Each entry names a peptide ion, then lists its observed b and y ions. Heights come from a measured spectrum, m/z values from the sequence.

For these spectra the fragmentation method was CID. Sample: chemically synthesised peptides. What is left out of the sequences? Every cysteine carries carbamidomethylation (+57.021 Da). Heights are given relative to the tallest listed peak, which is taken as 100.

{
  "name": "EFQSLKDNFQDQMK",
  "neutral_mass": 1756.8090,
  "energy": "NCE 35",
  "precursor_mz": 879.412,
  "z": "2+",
  "ions": [[277.118, 2, "b(2)"], [278.153, 2, "y(2)"], [405.177, 5, "b(3)"], [406.212, 24, "y(3)"], [492.209, 5, "b(4)"], [521.239, 20, "y(4)"], [577.269, 10, "y(9) 2+"], [605.293, 12, "b(5)"], [619.296, 5, "b(10) 2+"], [633.811, 10, "y(10) 2+"], [649.297, 12, "y(5)"], [676.810, 7, "b(11) 2+"], [733.388, 27, "b(6)"], [740.839, 5, "b(12) 2+"], [741.356, 12, "y(12) 2+"], [796.366, 24, "y(6)"], [806.359, 12, "b(13) 2+"], [814.891, 27, "y(13) 2+"], [848.415, 78, "b(7)"], [910.409, 63, "y(7)"], [962.458, 12, "b(8)"], [1025.436, 100, "y(8)"], [1109.526, 10, "b(9)"], [1153.531, 88, "y(9)"], [1237.585, 15, "b(10)"], [1266.615, 22, "y(10)"], [1352.612, 39, "b(11)"], [1353.647, 44, "y(11)"], [1480.670, 5, "b(12)"], [1481.705, 5, "y(12)"], [1611.711, 7, "b(13)"]]
}

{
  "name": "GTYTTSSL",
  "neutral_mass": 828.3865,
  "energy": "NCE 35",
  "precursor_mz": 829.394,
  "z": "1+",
  "ions": [[306.166, 5, "y(3)"], [407.214, 19, "y(4)"], [423.187, 19, "b(4)"], [508.261, 50, "y(5)"], [524.235, 50, "b(5)"], [611.267, 100, "b(6)"], [671.325, 48, "y(6)"], [698.299, 100, "b(7)"]]
}

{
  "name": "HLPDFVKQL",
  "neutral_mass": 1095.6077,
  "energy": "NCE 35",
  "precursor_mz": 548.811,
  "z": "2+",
  "ions": [[251.150, 63, "b(2)"], [260.160, 6, "y(2)"], [388.255, 7, "y(3)"], [463.230, 6, "b(4)"], [480.282, 4, "y(8) 2+"], [483.264, 12, "b(8) 2+"], [487.324, 2, "y(4)"], [610.298, 2, "b(5)"], [634.392, 7, "y(5)"], [709.367, 16, "b(6)"], [837.462, 29, "b(7)"], [846.472, 100, "y(7)"], [959.556, 4, "y(8)"]]
}

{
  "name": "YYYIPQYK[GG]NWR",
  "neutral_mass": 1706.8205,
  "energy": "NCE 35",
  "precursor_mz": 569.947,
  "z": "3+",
  "ions": [[327.134, 23, "b(2)"], [359.193, 2, "y(4) 2+"], [361.198, 1, "y(2)"], [440.725, 6, "y(5) 2+"], [475.241, 4, "y(3)"], [490.197, 14, "b(3)"], [553.281, 100, "y(7) 2+"], [603.281, 6, "b(4)"], [609.823, 13, "y(8) 2+"], [691.354, 94, "y(9) 2+"], [717.379, 3, "y(4)"], [772.886, 13, "y(10) 2+"], [828.393, 1, "b(6)"], [880.442, 2, "y(5)"], [1105.554, 4, "y(7)"]]
}

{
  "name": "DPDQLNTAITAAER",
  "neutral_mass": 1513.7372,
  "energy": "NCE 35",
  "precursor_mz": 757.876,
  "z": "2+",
  "ions": [[304.162, 5, "y(2)"], [328.114, 8, "b(3)"], [375.199, 16, "y(3)"], [446.236, 18, "y(4)"], [456.173, 24, "b(4)"], [547.283, 73, "y(5)"], [569.257, 49, "b(5)"], [594.323, 4, "y(11) 2+"], [651.836, 3, "y(12) 2+"], [660.367, 45, "y(6)"], [683.299, 17, "b(6)"], [700.362, 10, "y(13) 2+"], [731.405, 43, "y(7)"], [784.347, 16, "b(7)"], [832.452, 39, "y(8)"], [855.384, 21, "b(8)"], [946.495, 100, "y(9)"], [968.468, 29, "b(9)"], [1059.579, 54, "y(10)"], [1069.516, 8, "b(10)"], [1140.553, 8, "b(11)"], [1187.638, 11, "y(11)"], [1211.590, 5, "b(12)"], [1302.665, 4, "y(12)"], [1340.633, 4, "b(13)"]]
}

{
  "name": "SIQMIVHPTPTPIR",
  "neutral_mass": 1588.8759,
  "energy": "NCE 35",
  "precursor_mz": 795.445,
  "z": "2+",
  "ions": [[329.182, 10, "b(3)"], [385.256, 2, "y(3)"], [460.222, 13, "b(4)"], [565.838, 2, "y(10) 2+"], [573.307, 11, "b(5)"], [583.356, 9, "y(5)"], [631.358, 6, "y(11) 2+"], [672.375, 9, "b(6)"], [684.404, 4, "y(6)"], [695.387, 9, "y(12) 2+"], [751.929, 1, "y(13) 2+"], [781.457, 100, "y(7)"], [809.434, 24, "b(7)"], [906.487, 2, "b(8)"], [918.516, 75, "y(8)"], [1007.534, 5, "b(9)"], [1017.584, 43, "y(9)"], [1130.668, 11, "y(10)"], [1205.635, 3, "b(11)"], [1261.708, 7, "y(11)"], [1389.767, 2, "y(12)"], [1415.771, 4, "b(13)"]]
}

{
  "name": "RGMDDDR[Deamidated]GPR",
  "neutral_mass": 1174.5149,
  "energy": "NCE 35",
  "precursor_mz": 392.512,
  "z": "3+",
  "ions": [[136.589, 2, "y(2) 2+"], [165.100, 3, "y(3) 2+"], [175.119, 2, "y(1)"], [230.602, 3, "b(4) 2+"], [243.643, 12, "y(4) 2+"], [272.172, 14, "y(2)"], [288.116, 3, "b(5) 2+"], [301.156, 14, "y(5) 2+"], [329.193, 100, "y(3)"], [345.170, 21, "b(3)"], [358.670, 2, "y(6) 2+"], [416.183, 30, "y(7) 2+"], [424.172, 50, "b(7) 2+"], [452.683, 8, "b(8) 2+"], [460.197, 8, "b(4)"], [486.278, 7, "y(4)"], [575.224, 15, "b(5)"], [690.251, 19, "b(6)"]]
}

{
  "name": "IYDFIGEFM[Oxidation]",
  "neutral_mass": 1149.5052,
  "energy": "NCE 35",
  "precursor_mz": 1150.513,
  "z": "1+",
  "ions": [[392.182, 5, "b(3)"], [442.164, 1, "y(3)"], [499.186, 27, "y(4)"], [539.250, 17, "b(4)"], [612.270, 29, "y(5)"], [652.334, 20, "b(5)"], [709.356, 14, "b(6)"], [759.338, 21, "y(6)"], [838.398, 81, "b(7)"], [874.365, 15, "y(7)"], [985.467, 100, "b(8)"], [1037.428, 2, "y(8)"]]
}

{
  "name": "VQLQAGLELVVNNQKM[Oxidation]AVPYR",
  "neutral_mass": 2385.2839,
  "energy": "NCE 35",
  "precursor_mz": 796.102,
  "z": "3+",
  "ions": [[228.134, 2, "b(2)"], [341.218, 3, "b(3)"], [435.235, 4, "y(3)"], [469.277, 1, "b(4)"], [540.314, 3, "b(5)"], [561.790, 1, "y(9) 2+"], [618.811, 3, "y(10) 2+"], [668.346, 4, "y(11) 2+"], [710.420, 1, "b(7)"], [717.880, 3, "y(12) 2+"], [774.422, 3, "y(13) 2+"], [839.462, 8, "b(8)"], [895.485, 4, "y(15) 2+"], [923.996, 29, "y(16) 2+"], [927.001, 1, "b(17) 2+"], [959.514, 27, "y(17) 2+"], [976.535, 2, "b(18) 2+"], [1023.544, 32, "y(18) 2+"], [1025.062, 8, "b(19) 2+"], [1051.615, 1, "b(10)"], [1080.086, 100, "y(19) 2+"]]
}